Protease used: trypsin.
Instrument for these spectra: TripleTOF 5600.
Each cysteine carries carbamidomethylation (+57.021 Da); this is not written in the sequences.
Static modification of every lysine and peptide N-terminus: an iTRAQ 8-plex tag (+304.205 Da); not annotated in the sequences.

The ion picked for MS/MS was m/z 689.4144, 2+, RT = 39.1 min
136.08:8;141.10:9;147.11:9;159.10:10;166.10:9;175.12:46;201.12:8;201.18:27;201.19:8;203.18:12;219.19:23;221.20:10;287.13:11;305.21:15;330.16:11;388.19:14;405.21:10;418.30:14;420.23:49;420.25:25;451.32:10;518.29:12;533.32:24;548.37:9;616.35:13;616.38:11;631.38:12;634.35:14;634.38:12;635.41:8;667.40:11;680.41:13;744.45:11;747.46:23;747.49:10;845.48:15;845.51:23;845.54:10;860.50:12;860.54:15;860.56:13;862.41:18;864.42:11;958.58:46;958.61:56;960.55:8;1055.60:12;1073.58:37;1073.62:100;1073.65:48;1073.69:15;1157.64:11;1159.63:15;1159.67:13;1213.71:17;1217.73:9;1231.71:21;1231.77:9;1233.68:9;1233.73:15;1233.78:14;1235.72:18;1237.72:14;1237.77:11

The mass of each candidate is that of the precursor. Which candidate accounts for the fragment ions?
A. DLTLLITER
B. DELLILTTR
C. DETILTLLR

A; DLTLLITER.

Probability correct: 99%
Ions assigned:
175.12,y1
405.21,y3
518.29,y4
631.38,y5
744.45,y6
845.51,y7
958.58,y8
420.23,b1
533.32,b2
634.38,b3
747.46,b4
860.54,b5
287.13,y2-NH3
388.19,y3-NH3
616.35,b3-H2O
680.41,prec-H2O++
305.21,cleaved tag